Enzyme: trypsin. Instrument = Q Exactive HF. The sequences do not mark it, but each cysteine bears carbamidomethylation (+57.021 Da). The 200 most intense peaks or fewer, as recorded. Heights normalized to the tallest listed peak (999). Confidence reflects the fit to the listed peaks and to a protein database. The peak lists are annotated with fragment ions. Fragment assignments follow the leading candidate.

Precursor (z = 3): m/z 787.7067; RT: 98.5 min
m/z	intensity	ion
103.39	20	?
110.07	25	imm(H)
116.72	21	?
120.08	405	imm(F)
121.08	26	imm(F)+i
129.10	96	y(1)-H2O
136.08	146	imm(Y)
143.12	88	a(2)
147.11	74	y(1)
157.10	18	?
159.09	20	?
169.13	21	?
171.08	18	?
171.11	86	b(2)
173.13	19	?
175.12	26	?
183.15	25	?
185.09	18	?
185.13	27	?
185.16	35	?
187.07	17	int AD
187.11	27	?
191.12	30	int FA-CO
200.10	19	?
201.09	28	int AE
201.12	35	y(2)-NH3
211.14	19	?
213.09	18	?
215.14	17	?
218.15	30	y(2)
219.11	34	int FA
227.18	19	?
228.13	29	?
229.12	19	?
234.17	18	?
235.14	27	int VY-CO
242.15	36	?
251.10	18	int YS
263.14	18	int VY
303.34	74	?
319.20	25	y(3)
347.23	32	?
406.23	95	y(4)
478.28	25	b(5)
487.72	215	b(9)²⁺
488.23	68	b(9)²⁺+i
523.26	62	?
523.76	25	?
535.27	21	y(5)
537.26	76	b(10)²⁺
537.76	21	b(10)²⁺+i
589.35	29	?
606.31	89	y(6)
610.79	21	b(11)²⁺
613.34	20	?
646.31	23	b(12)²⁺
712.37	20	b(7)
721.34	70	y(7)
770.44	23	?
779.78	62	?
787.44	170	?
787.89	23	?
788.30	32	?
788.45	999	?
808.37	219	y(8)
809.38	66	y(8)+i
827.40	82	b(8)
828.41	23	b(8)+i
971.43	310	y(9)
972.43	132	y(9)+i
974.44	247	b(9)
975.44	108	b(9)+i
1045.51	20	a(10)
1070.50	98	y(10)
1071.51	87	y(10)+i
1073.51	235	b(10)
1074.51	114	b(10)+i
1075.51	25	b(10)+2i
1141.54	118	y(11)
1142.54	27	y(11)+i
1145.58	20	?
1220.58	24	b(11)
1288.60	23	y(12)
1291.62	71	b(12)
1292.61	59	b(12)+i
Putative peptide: AVVAHYADM[Oxidation]VFAVYSDAESTAK, 0.99
PTMs: oxidation on M9 | Theoretical neutral mass: 2360.0995 Da | Error: -0.5 ppm | Backbone bonds with an ion: 17 of 21 | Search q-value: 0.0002 | Measured neutral mass: 2360.098 Da